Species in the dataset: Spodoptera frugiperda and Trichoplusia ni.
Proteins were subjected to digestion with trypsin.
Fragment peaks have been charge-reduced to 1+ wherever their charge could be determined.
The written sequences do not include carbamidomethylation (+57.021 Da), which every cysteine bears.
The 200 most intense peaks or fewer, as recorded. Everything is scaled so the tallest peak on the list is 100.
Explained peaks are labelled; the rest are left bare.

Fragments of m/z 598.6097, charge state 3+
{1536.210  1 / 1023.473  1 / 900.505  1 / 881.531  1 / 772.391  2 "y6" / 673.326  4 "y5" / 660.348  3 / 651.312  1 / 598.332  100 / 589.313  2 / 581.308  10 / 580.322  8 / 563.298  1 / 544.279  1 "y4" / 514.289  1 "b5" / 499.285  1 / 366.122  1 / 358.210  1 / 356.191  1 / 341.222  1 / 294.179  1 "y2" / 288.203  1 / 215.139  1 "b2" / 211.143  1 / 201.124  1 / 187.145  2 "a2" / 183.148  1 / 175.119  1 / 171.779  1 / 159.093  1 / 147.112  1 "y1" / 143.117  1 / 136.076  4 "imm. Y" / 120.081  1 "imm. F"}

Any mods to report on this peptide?
No, none to report.

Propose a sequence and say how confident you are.
1. TLAEVDDDYVESYFK [99%]

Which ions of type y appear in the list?
y1, y2, y4, y5 and y6.

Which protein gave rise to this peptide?
3-hydroxyisobutyryl-CoA hydrolase, mitochondrial (SFRICE_007514, A0A2H1V310, Spodoptera frugiperda), residues 338 to 352 (not unique: other genes encoding it, 2).

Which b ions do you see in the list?
b2 and b5.